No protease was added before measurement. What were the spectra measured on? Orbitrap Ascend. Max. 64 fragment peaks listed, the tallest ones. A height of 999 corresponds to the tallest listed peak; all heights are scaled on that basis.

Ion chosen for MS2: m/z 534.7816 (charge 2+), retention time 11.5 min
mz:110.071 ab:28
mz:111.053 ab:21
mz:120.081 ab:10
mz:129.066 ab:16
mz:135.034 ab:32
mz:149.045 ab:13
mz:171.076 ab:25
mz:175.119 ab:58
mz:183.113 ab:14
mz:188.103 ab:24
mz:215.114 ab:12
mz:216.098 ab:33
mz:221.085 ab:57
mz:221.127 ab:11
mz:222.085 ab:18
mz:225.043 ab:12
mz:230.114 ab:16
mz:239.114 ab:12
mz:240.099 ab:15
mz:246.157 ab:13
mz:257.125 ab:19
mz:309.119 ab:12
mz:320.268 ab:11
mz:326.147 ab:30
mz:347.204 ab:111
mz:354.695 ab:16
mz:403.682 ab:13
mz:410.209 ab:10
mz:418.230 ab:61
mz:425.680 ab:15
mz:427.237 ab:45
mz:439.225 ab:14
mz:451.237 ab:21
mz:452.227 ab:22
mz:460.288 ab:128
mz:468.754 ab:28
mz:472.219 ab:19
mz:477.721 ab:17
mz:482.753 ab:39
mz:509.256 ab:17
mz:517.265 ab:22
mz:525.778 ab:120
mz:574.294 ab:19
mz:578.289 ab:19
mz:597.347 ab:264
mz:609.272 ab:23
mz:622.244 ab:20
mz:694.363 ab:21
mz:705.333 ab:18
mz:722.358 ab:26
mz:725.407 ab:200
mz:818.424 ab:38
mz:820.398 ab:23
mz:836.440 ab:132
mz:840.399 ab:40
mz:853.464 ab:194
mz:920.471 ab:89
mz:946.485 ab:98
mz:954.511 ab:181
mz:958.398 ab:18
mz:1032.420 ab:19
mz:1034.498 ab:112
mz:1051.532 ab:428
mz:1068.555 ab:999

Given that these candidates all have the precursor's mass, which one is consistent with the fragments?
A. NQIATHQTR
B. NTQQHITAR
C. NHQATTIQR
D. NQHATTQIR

Choice B (NTQQHITAR).

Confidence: 0.99
Peak assignments: 110.071 -> immonium H, 175.119 -> y1, 188.103 -> a2, 216.098 -> b2, 230.114 -> int TQ, 246.157 -> y2, 257.125 -> int QQ, 326.147 -> b3-H2O, 347.204 -> y3, 354.695 -> y6-NH3++, 418.230 -> y7-H2O++, 427.237 -> y7++, 460.288 -> y4, 468.754 -> y8-H2O++, 472.219 -> b4, 525.778 -> precursor-H2O++, 597.347 -> y5, 609.272 -> b5, 694.363 -> a6, 705.333 -> b6-NH3, 722.358 -> b6, 725.407 -> y6, 836.440 -> y7-NH3, 853.464 -> y7, 954.511 -> y8, 1068.555 -> precursor